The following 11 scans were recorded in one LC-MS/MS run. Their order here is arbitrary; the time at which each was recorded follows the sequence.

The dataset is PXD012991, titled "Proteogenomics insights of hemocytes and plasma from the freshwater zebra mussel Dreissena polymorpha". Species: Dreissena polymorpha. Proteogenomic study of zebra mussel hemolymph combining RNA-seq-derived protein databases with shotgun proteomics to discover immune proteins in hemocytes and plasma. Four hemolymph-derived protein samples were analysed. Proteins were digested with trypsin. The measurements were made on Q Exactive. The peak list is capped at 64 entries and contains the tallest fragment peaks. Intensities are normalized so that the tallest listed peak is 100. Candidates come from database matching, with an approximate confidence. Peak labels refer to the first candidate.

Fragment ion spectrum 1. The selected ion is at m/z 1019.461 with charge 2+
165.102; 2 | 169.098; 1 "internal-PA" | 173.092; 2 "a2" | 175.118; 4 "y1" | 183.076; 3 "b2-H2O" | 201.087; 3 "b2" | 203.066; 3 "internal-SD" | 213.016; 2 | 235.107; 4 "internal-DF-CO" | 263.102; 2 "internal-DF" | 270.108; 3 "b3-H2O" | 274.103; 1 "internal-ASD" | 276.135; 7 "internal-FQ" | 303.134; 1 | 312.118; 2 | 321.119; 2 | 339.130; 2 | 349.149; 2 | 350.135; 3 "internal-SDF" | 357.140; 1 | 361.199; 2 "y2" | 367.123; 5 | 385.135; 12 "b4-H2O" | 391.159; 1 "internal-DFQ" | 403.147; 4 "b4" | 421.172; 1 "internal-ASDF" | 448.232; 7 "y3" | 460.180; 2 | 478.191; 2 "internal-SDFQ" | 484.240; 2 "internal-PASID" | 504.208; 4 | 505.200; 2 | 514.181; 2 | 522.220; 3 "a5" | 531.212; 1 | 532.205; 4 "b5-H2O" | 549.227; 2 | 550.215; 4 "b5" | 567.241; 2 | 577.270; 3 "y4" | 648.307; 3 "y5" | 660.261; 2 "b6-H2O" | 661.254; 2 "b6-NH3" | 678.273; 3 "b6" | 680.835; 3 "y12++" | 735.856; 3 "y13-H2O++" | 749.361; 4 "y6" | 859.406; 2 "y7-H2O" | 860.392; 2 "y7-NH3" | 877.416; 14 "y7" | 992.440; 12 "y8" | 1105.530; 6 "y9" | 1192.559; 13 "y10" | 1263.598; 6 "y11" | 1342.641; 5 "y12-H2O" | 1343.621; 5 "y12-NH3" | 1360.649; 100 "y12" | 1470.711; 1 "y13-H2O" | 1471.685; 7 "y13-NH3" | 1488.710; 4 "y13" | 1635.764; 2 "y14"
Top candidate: EASDFQPASIDQTAESWR
P(correct): 99%
tR = 66.2 min

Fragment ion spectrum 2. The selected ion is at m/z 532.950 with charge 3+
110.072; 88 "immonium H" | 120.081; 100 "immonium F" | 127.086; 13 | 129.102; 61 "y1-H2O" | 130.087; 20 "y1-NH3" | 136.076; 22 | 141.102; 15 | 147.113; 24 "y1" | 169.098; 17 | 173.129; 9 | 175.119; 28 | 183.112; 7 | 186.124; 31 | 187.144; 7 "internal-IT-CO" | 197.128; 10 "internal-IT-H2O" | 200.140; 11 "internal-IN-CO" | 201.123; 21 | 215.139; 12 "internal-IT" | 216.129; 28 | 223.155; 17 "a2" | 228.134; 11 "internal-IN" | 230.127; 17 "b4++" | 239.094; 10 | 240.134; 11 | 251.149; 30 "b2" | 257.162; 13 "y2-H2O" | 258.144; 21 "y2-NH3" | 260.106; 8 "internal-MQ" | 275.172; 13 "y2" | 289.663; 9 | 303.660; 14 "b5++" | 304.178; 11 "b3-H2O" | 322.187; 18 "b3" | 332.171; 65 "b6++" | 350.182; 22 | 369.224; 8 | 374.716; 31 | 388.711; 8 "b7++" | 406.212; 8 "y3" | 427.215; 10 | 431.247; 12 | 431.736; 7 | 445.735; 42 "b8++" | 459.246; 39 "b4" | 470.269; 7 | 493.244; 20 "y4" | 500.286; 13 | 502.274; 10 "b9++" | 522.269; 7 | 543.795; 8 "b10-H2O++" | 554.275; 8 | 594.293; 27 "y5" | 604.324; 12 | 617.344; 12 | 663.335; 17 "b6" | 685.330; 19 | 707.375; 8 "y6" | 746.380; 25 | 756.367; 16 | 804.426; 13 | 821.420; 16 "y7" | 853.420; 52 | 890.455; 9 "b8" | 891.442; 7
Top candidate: HLAHFGINITSMQK
P(correct): 99%
Probable second peptide in the scan: NVPAYFAER (2+, m/z 533.77): y1 (175.12), y4 (522.27), y5 (685.33), y6 (756.37), y7 (853.42)
tR = 46.4 min

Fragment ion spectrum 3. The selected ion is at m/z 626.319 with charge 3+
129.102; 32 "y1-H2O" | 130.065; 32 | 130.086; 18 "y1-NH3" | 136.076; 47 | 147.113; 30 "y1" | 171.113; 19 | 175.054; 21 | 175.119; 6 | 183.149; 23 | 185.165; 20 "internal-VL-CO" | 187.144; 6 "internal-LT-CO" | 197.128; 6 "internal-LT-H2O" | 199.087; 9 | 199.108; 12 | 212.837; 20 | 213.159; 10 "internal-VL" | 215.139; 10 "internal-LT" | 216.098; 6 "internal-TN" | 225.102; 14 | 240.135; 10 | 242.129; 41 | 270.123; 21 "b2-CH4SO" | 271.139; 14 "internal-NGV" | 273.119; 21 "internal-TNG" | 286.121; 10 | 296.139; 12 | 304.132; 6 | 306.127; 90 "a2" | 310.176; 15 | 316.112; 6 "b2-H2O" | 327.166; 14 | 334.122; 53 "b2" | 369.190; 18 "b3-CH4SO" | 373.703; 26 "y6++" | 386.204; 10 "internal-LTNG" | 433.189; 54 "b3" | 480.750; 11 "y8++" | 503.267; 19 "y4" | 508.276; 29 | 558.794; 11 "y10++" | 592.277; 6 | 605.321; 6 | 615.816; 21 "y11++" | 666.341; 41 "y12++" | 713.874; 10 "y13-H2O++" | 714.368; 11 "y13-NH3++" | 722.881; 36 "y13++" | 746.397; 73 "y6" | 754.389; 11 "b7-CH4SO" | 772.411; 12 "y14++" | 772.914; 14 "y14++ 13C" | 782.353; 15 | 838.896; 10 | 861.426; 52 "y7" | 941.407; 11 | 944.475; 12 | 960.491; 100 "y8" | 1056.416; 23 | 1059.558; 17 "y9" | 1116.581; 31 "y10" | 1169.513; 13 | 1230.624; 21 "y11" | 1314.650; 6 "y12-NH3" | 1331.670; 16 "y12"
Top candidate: M(ox)WVLTNGVVDSRPC(cam)VK
P(correct): 99%
tR = 54.7 min

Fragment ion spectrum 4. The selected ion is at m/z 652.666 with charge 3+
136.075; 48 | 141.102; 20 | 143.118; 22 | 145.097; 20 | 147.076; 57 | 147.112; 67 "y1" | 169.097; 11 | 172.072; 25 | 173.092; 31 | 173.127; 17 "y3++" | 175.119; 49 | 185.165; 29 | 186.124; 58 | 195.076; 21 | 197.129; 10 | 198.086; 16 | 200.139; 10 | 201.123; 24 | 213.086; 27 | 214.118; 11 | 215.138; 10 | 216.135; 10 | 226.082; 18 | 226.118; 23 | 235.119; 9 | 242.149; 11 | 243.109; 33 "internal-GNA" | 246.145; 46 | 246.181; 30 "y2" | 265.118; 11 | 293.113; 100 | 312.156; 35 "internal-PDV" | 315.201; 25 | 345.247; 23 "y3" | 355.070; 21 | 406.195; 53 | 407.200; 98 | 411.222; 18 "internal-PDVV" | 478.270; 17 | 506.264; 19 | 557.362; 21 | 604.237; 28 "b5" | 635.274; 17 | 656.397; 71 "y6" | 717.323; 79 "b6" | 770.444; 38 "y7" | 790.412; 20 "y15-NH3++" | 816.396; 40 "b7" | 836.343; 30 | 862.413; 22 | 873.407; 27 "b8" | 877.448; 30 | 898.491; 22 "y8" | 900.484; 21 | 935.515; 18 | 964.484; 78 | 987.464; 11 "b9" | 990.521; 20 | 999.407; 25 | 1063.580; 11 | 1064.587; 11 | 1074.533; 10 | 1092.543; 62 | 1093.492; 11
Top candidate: KC(cam)AEDLVGNAQNPDVVVK
P(correct): 99%
tR = 43.6 min

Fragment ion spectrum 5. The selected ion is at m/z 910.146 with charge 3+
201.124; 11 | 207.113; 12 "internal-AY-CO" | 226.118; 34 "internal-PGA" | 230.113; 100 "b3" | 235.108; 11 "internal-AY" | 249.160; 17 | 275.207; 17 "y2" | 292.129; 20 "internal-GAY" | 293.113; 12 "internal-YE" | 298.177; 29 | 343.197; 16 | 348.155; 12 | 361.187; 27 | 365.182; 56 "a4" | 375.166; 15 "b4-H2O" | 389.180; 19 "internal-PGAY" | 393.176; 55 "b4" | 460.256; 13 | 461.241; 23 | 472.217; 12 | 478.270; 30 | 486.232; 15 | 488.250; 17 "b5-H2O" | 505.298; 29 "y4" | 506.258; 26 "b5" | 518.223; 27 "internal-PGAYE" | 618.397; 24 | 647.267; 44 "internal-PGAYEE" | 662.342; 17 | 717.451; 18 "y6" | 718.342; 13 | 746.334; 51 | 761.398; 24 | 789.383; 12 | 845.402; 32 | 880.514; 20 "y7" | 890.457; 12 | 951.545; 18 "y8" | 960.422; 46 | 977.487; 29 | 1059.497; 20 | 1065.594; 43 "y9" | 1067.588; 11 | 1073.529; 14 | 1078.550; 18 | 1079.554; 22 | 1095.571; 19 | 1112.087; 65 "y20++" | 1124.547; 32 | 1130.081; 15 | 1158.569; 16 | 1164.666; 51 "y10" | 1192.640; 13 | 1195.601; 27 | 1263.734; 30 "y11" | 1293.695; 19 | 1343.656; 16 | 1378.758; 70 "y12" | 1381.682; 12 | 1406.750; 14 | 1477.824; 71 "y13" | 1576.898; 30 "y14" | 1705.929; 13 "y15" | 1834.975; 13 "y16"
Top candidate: TGAYLPGAYEEVVDVVNAYVLTEKK
P(correct): 99%
tR = 86.2 min

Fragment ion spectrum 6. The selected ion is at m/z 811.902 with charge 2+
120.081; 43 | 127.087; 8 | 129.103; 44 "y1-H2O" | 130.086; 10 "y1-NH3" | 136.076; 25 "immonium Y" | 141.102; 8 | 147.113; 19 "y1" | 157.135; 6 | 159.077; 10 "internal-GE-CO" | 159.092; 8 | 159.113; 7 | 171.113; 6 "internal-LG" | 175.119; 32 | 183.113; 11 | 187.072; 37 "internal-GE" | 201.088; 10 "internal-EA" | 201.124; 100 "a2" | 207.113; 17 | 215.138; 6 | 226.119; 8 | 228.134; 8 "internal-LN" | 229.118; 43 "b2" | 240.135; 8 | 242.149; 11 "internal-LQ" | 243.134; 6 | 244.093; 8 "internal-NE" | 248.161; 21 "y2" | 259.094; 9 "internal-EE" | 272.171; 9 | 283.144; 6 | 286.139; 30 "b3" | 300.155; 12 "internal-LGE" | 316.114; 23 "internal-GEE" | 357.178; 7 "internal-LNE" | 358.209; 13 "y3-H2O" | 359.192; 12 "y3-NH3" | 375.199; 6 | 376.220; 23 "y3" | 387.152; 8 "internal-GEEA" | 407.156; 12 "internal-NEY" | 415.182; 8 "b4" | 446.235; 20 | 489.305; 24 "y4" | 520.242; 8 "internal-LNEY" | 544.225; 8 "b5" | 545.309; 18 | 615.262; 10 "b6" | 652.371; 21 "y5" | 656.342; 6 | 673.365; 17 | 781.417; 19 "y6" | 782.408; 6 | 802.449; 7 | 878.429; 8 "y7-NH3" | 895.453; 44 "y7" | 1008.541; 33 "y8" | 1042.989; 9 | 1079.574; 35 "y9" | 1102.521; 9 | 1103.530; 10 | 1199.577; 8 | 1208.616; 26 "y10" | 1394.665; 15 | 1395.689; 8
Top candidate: DLGEEALNEYLQTK
P(correct): 99%
tR = 76.1 min

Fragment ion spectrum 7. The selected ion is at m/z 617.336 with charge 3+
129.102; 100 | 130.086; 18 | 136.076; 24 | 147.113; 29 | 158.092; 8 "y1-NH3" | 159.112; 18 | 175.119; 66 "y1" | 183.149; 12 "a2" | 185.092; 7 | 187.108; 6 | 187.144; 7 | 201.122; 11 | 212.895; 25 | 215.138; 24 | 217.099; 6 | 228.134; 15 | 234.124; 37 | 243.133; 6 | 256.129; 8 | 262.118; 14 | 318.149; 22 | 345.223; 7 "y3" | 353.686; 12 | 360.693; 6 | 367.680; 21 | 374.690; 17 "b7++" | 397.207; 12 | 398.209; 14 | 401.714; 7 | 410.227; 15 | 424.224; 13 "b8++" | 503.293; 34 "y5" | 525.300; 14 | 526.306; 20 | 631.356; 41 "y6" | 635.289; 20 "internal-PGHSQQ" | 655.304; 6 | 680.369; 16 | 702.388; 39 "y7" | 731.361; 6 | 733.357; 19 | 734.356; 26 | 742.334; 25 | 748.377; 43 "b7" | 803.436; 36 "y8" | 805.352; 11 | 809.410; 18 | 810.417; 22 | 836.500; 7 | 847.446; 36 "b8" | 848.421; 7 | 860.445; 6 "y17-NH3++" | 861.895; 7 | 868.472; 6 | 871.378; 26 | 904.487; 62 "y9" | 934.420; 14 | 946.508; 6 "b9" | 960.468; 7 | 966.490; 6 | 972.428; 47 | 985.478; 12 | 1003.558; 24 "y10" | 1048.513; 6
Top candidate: IPGHSQQVVTTAQGTGIR
P(correct): 99%
Probable second peptide in the scan: NFTESTESYR (2+, m/z 617.27): b2 (262.12), y5 (655.30), y6 (742.33), y7 (871.38), y8 (972.43)
tR = 32.5 min

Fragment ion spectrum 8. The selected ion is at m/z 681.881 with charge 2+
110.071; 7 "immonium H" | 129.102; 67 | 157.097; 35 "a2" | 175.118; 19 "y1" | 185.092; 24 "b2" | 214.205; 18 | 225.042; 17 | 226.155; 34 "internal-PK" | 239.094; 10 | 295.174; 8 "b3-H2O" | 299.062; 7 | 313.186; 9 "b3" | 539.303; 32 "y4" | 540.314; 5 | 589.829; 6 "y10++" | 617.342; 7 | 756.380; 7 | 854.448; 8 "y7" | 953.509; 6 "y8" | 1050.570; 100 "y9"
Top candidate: SPKPVVTDHNLR
P(correct): 99%
tR = 19.4 min

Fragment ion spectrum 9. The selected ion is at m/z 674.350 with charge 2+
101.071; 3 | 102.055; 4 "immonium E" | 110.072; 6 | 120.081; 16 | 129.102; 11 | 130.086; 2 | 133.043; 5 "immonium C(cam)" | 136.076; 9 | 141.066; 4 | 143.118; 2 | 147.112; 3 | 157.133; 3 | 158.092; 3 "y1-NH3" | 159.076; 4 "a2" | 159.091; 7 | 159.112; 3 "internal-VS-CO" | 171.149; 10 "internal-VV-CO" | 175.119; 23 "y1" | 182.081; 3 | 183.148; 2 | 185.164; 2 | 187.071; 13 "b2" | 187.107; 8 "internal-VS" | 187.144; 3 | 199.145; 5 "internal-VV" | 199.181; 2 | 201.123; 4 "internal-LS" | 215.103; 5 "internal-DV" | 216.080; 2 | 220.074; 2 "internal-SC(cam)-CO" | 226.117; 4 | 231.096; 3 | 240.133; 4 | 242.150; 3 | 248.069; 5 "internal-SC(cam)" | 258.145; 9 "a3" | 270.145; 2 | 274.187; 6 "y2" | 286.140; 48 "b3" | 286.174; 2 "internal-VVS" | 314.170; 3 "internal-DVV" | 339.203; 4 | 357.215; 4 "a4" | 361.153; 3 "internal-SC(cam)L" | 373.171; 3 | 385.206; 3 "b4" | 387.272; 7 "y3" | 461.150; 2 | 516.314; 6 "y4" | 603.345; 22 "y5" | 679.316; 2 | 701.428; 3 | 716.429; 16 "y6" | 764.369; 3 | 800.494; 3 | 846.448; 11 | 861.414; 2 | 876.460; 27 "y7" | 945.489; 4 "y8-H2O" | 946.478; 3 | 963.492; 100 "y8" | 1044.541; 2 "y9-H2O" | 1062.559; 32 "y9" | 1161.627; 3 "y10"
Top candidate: ADVVSC(cam)LSEIVR
P(correct): 99%
tR = 76.0 min

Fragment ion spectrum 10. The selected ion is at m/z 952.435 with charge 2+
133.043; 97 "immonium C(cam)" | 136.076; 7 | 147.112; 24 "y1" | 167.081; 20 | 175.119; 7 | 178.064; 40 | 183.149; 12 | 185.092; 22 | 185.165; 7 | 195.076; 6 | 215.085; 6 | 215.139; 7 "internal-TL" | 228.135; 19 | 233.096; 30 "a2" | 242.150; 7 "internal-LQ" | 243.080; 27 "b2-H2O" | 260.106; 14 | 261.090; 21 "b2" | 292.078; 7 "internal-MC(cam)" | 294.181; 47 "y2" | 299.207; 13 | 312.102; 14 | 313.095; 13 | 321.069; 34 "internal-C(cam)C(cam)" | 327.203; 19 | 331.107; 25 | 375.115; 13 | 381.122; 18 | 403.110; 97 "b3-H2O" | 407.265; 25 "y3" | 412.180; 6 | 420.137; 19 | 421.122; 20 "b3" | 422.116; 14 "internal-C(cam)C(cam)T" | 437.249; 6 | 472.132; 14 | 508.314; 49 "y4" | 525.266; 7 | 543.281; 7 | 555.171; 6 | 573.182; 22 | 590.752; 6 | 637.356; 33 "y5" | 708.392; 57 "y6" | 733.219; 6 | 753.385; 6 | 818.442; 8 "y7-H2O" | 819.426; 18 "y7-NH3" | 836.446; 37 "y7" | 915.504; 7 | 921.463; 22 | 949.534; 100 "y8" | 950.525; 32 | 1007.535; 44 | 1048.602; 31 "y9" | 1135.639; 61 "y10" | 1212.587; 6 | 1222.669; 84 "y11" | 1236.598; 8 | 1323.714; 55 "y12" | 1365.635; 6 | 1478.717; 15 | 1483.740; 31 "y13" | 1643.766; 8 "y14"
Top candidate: EMC(cam)C(cam)TSSVLQAETLFK
P(correct): 99%
tR = 74.5 min

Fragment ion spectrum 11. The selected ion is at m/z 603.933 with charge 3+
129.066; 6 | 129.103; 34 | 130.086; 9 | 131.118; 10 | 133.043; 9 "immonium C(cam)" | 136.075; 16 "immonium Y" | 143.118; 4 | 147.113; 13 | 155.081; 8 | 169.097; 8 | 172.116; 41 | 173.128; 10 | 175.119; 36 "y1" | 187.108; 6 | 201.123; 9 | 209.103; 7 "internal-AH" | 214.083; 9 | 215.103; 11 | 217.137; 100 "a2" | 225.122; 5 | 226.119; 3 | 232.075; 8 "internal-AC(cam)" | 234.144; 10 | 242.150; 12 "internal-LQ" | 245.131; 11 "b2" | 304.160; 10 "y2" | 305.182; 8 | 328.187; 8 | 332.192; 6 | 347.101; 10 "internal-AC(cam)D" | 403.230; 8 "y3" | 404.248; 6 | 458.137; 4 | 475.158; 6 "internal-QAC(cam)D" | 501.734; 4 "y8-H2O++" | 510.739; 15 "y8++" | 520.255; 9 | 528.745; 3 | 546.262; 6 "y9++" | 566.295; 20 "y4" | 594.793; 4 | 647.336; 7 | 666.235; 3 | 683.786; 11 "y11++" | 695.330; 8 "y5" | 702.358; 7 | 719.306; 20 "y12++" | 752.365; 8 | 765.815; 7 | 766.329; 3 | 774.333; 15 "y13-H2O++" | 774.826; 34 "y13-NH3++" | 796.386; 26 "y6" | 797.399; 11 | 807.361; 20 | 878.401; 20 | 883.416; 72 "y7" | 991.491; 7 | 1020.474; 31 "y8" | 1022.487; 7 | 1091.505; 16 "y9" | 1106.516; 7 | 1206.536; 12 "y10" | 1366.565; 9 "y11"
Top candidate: MLQAC(cam)DAHSTEYVER
P(correct): 99%
tR = 34.1 min